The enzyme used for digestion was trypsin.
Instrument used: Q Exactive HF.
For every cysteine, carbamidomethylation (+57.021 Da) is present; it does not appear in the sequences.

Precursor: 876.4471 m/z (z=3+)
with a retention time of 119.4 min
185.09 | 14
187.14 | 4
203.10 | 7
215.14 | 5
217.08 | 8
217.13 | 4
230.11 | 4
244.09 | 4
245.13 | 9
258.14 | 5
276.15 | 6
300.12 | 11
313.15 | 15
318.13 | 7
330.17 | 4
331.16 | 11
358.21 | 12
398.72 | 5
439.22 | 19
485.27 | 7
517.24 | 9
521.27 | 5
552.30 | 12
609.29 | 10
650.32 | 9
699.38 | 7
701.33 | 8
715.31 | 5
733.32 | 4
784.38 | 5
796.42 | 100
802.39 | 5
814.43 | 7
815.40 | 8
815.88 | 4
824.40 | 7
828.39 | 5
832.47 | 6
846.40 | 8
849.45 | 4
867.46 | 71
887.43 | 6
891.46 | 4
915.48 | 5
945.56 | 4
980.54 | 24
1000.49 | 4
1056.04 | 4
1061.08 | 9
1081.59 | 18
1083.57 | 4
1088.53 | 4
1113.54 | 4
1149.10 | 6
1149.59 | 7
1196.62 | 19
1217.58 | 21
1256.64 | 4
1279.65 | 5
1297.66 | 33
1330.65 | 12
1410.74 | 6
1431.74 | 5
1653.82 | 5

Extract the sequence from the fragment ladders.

The precursor at m/z 876.4471, charge 3+, has a neutral mass of 2626.319 Da.

y series, read from the C-terminus, beginning at water plus a proton (19.018):
y2 276.15: +257.13 = a gap, perhaps A + W, or E + K, or R + T
y3 439.22: +163.07 = Y
y4 552.30: +113.08 = L/I
y5 699.38: +147.08 = F
y6 796.42: +97.04 = P
y7 867.46: +71.04 = A
y8 980.54: +113.08 = L/I
y9 1081.59: +101.05 = T
y10 1196.62: +115.03 = D
y11 1297.66: +101.04 = T
y12 1410.74: +113.08 = L/I
Subtracting the last y ion from MH+: 1216.59 = a gap (residues unknown)

b ladder, starting at 1.007 for a proton, read from the N-terminus:
b2 203.10: +202.09 = a gap, perhaps A + M, or T + T
b3 331.16: +128.06 = Q
b4 517.24: +186.08 = W
b6 733.32: +216.08 = a gap, perhaps D + T, or E + S
b7 846.40: +113.08 = L/I
b9 1088.53: +242.13 = a gap, perhaps E + L/I, or K + N
b10 1217.58: +129.05 = E
b11 1330.65: +113.07 = L/I

Sequence with mass gaps: [gap 202.09]QW[gap 216.08]L[gap 242.13]ELTDTLAPFLY[gap 257.13]. Each L may be isoleucine.

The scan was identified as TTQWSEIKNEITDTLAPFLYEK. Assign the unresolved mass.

TT accounts for the 202.09 gap (calc. 202.095).
SE accounts for the 216.08 gap (calc. 216.075).
KN accounts for the 242.13 gap (calc. 242.138).
EK accounts for the 257.13 gap (calc. 257.138).
Peptide mass: 2626.317 Da (calculated).

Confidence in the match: 0.99
Assignments: y6 = 796.42, y7 = 867.46, y11 = 1297.66, y8 = 980.54, b10 = 1217.58, y10 = 1196.62, y3 = 439.22, y9 = 1081.59, b3-H2O = 313.15, b2-H2O = 185.09, internal-PFL = 358.21, y4 = 552.30, b11 = 1330.65, b3 = 331.16, internal-TDT-H2O = 300.12, b10++ = 609.29, b4 = 517.24, internal-PFLYE = 650.32, internal-PF = 245.13, internal-SE = 217.08, b7 = 846.40, internal-EIKN = 485.27, internal-TDT = 318.13, b2 = 203.10, y5 = 699.38, b14++ = 824.40, y2 = 276.15, y12 = 1410.74, internal-PFLY = 521.27, y6++ = 398.72, internal-IT = 215.14, b7-H2O = 828.39, y11-H2O = 1279.65, b6-H2O = 715.31, y2-H2O = 258.14, b6 = 733.32, y7-H2O = 849.45, internal-TQ = 230.11, internal-NE = 244.09, internal-IT-CO = 187.14, internal-PF-CO = 217.13, b9 = 1088.53, internal-SEI = 330.17, y15++ = 891.46, y18++ = 1056.04, b14-NH3++ = 815.88